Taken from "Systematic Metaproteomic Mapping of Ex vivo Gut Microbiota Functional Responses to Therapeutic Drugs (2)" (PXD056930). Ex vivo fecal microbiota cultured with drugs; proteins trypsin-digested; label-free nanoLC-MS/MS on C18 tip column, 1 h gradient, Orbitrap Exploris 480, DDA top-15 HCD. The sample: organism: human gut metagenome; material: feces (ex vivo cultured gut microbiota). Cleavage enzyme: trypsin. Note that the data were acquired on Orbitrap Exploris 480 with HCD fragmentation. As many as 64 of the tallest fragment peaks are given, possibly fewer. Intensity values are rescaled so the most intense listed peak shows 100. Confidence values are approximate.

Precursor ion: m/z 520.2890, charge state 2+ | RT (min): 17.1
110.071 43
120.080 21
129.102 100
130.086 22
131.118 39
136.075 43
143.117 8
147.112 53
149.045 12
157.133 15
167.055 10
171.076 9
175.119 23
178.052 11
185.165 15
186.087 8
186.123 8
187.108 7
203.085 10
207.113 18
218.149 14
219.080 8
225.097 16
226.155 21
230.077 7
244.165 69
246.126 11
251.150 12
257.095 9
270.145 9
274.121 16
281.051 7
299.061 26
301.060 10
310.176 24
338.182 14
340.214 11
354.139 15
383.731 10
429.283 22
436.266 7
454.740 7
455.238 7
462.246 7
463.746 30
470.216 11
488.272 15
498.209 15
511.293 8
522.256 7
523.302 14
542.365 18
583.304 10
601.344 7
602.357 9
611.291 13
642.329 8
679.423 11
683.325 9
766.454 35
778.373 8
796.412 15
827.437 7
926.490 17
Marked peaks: 129.102: y1-H2O | 244.165: y2 | 147.112: y1 | 110.071: immonium H | 766.454: y7 | 463.746: y8²⁺ | 429.283: y4 | 130.086: y1-NH3 | 226.155: y2-H2O | 542.365: y5 | 926.490: y8 | 274.121: b2 | 498.209: b4 | 796.412: b7 | 338.182: SHL internal | 611.291: b5 | 679.423: y6 | 340.214: y6²⁺ | 246.126: a2 | 470.216: a4 | 583.304: a5 | 383.731: y7²⁺ | 436.266: HLGK internal | 455.238: y8-H2O²⁺ iso1 | 454.740: y8-H2O²⁺
Call: LC(cam)SHLGKPK (prob. 99%)
PTMs: carbamidomethylation on C2
Chemical formula: C45H78N14O12S
Calculated mass: 1038.5644 Da
Precursor mass error: -0.9 ppm
Explained intensity: 53%
Cleavages seen: 7 of 8
Cleavage: one end was not made by the enzyme
Residues the ladder does not order: G6-K7